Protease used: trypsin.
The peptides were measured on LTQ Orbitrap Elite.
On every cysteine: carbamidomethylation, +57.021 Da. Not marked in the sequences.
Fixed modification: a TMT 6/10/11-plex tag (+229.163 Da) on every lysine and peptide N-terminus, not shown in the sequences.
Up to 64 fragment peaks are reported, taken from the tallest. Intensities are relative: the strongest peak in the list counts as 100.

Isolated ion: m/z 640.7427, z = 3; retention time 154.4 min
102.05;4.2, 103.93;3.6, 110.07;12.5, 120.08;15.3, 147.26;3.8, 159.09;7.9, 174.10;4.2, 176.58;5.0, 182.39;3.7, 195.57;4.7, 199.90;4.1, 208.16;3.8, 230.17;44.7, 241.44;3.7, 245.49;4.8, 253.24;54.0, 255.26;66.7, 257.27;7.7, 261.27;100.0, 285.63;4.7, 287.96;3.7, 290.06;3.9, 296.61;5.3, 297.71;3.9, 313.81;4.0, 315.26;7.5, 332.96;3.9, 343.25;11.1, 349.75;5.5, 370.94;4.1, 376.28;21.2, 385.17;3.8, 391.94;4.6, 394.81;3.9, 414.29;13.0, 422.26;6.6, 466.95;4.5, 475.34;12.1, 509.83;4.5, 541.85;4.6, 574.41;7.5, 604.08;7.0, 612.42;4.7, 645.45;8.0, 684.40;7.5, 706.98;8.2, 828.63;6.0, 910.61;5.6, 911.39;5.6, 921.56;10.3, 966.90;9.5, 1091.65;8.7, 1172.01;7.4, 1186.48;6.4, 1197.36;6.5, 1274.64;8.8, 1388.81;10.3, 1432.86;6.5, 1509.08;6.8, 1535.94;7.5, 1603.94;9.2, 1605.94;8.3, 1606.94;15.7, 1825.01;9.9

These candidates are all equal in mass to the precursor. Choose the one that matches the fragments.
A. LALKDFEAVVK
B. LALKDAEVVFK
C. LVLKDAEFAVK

Option A, LALKDFEAVVK. Count the b and y ions that match: 7 for A, 4 for B and 3 for C.

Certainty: very strong, 99%
Peak annotations:
376.28 → y(1)
475.34 → y(2)
574.41 → y(3)
645.45 → y(4)
921.56 → y(6)
343.25 → b(1)
414.29 → b(2)
315.26 → a(1)
102.05 → Imm-E
120.08 → Imm-F
230.17 → tag ion